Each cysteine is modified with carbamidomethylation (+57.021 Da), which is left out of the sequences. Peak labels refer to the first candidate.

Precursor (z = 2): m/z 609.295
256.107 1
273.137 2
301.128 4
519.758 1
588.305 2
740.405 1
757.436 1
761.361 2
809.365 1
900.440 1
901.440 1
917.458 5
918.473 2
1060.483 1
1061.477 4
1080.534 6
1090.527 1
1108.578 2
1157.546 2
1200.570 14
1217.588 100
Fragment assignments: 757.436 (y6), 917.458 (y7), 1080.534 (y8), 301.128 (b2), 740.405 (y6-NH3), 900.440 (y7-NH3), 273.137 (a2), 1217.588 (prec), 901.440 (y7-NH3 M+1)
First choice: HYCESLRPR
Est. probability: 90%
Elemental formula: C51H80N18O15S | Source protein: LIM and cysteine-rich domains protein 1 (LMCD1, Q9NZU5) | Protein's organism: Homo sapiens | Precursor neutral mass: 1216.575 Da | Order taken from the database: E4-R9

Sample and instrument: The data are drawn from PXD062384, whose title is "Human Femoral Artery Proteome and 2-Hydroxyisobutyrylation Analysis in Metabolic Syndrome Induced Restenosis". The sample analysed here came from Homo sapiens. Digestion was done with trypsin. Note that the instrument was timsTOF Pro. Processing: isotope clusters collapsed and converted to charge 1; other peaks left as measured.